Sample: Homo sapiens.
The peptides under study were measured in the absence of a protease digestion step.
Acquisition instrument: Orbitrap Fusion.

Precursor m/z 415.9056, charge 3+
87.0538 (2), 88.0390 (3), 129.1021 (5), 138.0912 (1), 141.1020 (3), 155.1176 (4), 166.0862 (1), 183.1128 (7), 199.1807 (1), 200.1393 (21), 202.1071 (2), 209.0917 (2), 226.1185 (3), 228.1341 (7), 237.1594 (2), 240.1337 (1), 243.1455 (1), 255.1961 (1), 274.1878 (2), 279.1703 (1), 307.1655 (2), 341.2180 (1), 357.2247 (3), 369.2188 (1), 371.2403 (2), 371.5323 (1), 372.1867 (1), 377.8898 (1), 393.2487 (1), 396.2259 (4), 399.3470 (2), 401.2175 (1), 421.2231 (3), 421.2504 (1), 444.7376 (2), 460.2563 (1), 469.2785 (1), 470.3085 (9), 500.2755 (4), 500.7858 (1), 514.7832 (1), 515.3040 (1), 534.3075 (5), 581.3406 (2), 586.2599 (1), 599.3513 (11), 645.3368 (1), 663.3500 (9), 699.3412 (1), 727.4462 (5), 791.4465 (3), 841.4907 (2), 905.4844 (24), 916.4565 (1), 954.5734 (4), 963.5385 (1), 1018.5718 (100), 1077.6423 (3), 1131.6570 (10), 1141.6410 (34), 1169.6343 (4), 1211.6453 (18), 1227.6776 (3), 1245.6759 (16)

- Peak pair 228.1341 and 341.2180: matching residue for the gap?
  Gap of 113.0839 observed, consistent with residue mass 113.0841 for leucine or isoleucine (L/I).

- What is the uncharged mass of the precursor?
  First m/z − 1.00728, then × 3: 1244.695 Da.

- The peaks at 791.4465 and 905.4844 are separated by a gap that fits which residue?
  The match is asparagine (N): gap 114.0379, residue mass 114.0429.

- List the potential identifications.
  NLLNKEIM(+15.99)RV (near certain, 99%)

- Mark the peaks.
  87.0538: a1
200.1393: a2
228.1341: b2
243.1455: internal NK
274.1878: y2
341.2180: b3
357.2247: y3-CH4SO
372.1867: internal NKE
377.8898: y9^3+
396.2259: y6^2+
421.2231: y3
444.7376: y7-NH3^2+
470.3085: y4-CH4SO
500.7858: y8-H2O^2+
534.3075: y4
599.3513: y5-CH4SO
645.3368: y5-H2O
663.3500: y5
727.4462: y6-CH4SO
791.4465: y6
841.4907: y7-CH4SO
905.4844: y7
954.5734: y8-CH4SO
1018.5718: y8
1131.6570: y9